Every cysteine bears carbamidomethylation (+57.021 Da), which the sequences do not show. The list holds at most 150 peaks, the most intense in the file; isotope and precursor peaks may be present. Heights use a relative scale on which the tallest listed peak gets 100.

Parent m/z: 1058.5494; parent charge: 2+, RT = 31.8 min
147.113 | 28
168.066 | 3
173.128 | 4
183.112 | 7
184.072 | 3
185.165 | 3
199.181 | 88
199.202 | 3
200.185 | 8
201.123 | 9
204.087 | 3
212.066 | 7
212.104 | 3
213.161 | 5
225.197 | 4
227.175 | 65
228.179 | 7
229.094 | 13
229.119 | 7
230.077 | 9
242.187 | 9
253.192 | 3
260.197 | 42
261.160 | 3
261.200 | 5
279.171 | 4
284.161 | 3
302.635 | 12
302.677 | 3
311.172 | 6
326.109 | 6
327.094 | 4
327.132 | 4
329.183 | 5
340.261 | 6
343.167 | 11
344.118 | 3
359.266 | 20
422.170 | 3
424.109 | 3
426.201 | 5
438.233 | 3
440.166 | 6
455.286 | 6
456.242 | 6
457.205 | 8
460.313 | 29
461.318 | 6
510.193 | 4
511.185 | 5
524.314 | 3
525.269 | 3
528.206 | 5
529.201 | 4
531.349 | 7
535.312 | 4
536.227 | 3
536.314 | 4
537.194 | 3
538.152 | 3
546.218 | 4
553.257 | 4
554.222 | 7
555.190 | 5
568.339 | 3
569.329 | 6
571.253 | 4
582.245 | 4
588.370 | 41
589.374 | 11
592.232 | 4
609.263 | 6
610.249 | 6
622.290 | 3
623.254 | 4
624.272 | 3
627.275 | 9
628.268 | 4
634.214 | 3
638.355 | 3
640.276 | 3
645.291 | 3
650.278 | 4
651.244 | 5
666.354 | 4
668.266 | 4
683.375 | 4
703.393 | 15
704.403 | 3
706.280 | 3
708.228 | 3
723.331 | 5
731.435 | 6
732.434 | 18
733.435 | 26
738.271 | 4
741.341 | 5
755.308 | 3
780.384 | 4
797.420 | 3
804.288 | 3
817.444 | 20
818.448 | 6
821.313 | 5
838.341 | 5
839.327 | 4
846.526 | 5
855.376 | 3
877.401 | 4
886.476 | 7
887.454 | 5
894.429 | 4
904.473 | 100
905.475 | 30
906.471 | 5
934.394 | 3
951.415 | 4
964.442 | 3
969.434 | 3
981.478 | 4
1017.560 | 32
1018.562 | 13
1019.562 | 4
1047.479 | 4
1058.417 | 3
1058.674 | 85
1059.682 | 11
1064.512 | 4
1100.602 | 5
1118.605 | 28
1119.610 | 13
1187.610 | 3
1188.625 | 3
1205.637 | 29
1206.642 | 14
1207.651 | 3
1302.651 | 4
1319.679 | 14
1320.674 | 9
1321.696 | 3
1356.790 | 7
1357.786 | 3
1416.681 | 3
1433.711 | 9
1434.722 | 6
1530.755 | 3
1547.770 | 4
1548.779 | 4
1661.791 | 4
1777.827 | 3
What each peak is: 147.113 y1, 173.128 int(IS-CO), 183.112 int(IS-H2O), 185.165 int(VL-CO), 199.181 a2, 200.185 a2 M+1, 201.123 int(IS), 213.161 int(VL), 227.175 b2, 228.179 b2 M+1, 229.094 int(NN), 229.119 int(LD), 230.077 int(DN), 242.187 y2-H2O, 260.197 y2, 261.200 y2 M+1, 329.183 int(GATV), 340.261 b3, 344.118 int(DNN), 359.266 y3, 455.286 b4, 456.242 int(ILDN), 457.205 int(LDNN), 460.313 y4, 461.318 y4 M+1, 531.349 y5, 569.329 b5, 588.370 y6, 589.374 y6 M+1, 683.375 b6, 703.393 y7, 780.384 b7-NH3, 797.420 b7, 817.444 y8, 818.448 y8 M+1, 887.454 y9-NH3, 894.429 b8-NH3, 904.473 y9, 905.475 y9 M+1, 906.471 y9 M+2, 1017.560 y10, 1018.562 y10 M+1, 1019.562 y10 M+2, 1100.602 y11-H2O, 1118.605 y11, 1119.610 y11 M+1, 1205.637 y12, 1206.642 y12 M+1, 1207.651 y12 M+2, 1302.651 y13-NH3, 1319.679 y13, 1320.674 y13 M+1, 1433.711 y14, 1434.722 y14 M+1, 1547.770 y15, 1548.779 y15 M+1
Suggested sequence: LILDNNNNSTISNDGATVLK (0.99)
Molecular formula: C88H150N26O34
Monoisotopic mass: 2115.0808 Da
Mass error: +1.6 ppm
Matched intensity: 62%
Bonds covered: 18 of 19
Source protein: T-complex protein 1 subunit eta (EmuJ_000576700, A0A068Y841)
Protein positions: 48-67
Measured neutral mass: 2115.084 Da
Order not shown by the fragments: none

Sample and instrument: The sample was obtained from Echinococcus multilocularis. The study characterises the proteome of in vitro grown Echinococcus multilocularis metacestodes, comparing vesicle tissue, vesicle fluid and conditioned culture medium, plus vesicle fluid from infected mice, and uses targeted proteomics to follow uptake of HA-tagged antigen B subunits. Digestion protease: trypsin. The experiment used HCD for fragmentation.